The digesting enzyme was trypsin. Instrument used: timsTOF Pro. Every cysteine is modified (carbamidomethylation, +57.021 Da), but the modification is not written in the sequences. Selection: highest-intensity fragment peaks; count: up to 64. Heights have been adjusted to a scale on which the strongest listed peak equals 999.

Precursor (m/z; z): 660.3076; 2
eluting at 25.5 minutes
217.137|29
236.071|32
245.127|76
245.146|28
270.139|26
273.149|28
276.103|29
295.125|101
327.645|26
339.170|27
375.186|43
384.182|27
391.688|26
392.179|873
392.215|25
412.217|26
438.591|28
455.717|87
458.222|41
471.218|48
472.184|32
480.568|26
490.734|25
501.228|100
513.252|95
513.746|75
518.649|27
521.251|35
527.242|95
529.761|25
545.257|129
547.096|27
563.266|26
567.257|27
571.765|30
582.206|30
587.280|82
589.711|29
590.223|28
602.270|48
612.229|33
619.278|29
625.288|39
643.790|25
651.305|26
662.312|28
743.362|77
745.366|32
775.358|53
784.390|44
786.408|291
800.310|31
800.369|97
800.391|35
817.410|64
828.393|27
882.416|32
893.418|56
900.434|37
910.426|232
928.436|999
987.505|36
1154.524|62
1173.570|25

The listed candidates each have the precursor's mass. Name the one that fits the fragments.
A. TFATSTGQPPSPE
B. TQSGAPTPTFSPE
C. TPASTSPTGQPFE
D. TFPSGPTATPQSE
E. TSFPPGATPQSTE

Candidate C: TPASTSPTGQPFE. Match counts for b and y ions: 0 for A, 0 for B, 8 for C, 1 for D and 1 for E.

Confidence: almost certain, 99%
Explained peaks: 245.127 [internal PF] | 295.125 [y2] | 339.170 [b4-18] | 392.179 [y3] | 458.222 [b5] | 527.242 [b6-18] | 545.257 [b6] | 651.305 [parent-18^2] | 743.362 [b8] | 775.358 [y7] | 800.369 [b9] | 900.434 [a10] | 910.426 [b10-18] | 928.436 [b10]